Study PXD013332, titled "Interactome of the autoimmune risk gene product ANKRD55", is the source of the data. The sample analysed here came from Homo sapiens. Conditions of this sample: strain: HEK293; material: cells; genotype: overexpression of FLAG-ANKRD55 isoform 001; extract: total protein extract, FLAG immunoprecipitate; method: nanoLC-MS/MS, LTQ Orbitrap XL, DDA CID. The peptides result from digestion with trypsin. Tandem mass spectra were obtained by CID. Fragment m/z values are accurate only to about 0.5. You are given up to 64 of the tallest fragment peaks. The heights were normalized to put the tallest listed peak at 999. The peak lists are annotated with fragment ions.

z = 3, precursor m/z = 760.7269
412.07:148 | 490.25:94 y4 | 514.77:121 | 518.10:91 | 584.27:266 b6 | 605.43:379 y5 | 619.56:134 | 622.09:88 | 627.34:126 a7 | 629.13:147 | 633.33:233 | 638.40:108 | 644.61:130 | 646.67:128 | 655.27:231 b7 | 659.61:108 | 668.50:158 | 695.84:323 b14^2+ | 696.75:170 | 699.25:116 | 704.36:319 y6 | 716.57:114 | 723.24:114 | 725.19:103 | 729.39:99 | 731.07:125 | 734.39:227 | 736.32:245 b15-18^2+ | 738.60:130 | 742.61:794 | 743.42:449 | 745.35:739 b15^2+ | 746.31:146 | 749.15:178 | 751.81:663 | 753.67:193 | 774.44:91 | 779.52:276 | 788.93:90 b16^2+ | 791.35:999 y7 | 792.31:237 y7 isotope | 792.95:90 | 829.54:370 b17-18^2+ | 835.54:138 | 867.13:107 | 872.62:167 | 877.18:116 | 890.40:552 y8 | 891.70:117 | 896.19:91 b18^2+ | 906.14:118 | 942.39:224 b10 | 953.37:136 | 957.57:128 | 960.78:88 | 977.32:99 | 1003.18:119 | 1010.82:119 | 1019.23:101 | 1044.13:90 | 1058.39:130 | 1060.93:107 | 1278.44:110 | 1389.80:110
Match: INALTAASEAAC[+47.9847]LIVSVDETIK
Reliability: 0.85
Modified residues: trioxidation on C12
Formula: C96H166N24O37S
Mass error: +1.0 ppm
Protein match: T-complex protein 1 subunit eta (CCT7, Q99832)
Location: 500-521
Neutral mass: 2279.159 Da